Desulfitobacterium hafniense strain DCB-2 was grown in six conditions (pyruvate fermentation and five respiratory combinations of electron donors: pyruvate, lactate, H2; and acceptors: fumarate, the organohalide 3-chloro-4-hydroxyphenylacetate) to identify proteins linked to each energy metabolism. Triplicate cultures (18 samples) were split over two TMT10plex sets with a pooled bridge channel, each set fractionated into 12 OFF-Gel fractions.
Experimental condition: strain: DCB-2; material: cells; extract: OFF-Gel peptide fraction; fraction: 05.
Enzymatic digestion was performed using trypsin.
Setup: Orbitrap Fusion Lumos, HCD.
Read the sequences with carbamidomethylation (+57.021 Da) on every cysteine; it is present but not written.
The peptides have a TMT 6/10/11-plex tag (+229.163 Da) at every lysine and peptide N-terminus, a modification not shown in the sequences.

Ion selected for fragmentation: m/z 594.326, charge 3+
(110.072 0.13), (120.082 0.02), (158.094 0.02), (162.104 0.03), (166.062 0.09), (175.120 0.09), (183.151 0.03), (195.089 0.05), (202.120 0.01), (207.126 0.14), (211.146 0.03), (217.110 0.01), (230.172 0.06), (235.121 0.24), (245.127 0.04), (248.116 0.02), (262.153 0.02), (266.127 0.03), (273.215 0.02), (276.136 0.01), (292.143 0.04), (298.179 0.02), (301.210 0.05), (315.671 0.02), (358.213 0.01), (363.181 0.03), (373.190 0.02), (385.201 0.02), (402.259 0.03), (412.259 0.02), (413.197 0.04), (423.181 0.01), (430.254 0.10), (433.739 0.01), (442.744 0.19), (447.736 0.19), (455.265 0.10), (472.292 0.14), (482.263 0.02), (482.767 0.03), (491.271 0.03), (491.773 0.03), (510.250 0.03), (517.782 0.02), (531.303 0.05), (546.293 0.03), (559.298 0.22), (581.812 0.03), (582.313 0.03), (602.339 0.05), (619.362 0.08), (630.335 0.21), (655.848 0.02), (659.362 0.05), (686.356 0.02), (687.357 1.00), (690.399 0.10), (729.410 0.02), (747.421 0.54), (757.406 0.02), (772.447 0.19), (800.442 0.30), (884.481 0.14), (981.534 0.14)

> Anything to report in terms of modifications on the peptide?
Nope.

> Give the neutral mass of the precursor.
1779.956 Da. Working: subtract the proton mass 1.00728 from the m/z, then multiply by 3.

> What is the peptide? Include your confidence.
AEEAGIPHGAFPLSR
ID confidence: 0.99

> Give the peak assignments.
175.120 y1
262.153 y2
472.292 y4
619.362 y5
690.399 y6
747.421 y7
884.481 y8
442.744 y8^2+
981.534 y9
491.271 y9^2+
301.210 b1
430.254 b2
559.298 b3
630.335 b4
687.357 b5
800.442 b6
517.782 b8^2+
546.293 b9^2+
581.812 b10^2+
158.094 y1-NH3
245.127 y2-NH3
358.213 y3-NH3
455.265 y4-NH3
602.339 y5-NH3
729.410 y7-H2O
433.739 y8-H2O^2+
482.263 y9-H2O^2+
273.215 a1
402.259 a2
531.303 a3
659.362 a5
772.447 a6
183.151 int(IP-CO)
195.089 int(HG)
207.126 int(PH-CO)
211.146 int(IP)
235.121 int(PH)
266.127 int(HGA)
276.136 int(GAF)
292.143 int(PHG)
298.179 int(PLS)
363.181 int(PHGA)
373.190 int(GAFP)
413.197 int(HGAF)
510.250 int(PHGAF)
110.072 imm H
120.082 imm F
230.172 intact tag
482.767 y9-H2O^2+ isotope
491.773 y9^2+ isotope
582.313 b10^2+ isotope

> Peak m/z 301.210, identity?
m/z 301.210 is assigned as b1, that is, the first residue (A), charge 1+.